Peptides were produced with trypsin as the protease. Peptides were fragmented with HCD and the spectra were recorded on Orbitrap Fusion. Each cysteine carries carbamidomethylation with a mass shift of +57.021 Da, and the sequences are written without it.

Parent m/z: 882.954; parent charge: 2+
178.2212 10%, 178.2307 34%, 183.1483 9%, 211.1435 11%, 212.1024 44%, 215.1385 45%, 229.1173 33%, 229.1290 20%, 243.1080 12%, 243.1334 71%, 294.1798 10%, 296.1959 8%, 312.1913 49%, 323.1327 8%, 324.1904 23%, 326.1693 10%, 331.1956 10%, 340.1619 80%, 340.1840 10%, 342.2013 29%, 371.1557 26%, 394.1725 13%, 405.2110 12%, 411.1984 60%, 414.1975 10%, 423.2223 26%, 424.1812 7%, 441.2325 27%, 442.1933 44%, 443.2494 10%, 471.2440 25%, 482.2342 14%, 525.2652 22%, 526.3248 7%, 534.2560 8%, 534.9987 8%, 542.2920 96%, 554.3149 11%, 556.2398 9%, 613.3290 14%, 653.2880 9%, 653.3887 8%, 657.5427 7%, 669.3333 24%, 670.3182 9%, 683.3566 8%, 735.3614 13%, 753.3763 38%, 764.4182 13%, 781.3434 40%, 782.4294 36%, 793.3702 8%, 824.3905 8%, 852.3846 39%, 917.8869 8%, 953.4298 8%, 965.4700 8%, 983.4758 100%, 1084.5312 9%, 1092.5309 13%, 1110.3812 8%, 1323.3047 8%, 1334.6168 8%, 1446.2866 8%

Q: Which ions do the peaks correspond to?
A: {"y3 +QAL": 331.1956, "y5 +PN": 542.2920, "y6 +A": 613.3290, "y10": 983.4758, "y11 +T": 1084.5312, "b2 +EL": 243.1334, "b3 +V": 342.2013, "b4 +E": 471.2440, "b7 +PLT": 782.4294, "y5-NH3": 525.2652, "y10-H2O": 965.4700, "b3-H2O": 324.1904, "b7-H2O": 764.4182, "a2": 215.1385, "a4": 443.2494, "int. PLT-H2O": 294.1798, "int. PLT": 312.1913, "int. VEP": 326.1693, "int. PNQ": 340.1619, "int. EPL": 340.1840, "int. PSGE": 371.1557, "int. APNQ": 411.1984, "int. EPLT": 441.2325, "int. PSGEA": 442.1933}

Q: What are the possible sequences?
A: ELVEPLTPSGEAPNQAL, probability 0.99

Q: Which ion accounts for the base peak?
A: m/z 983.4758, ion y10, the last 10 residues (PSGEAPNQAL), charge 1+.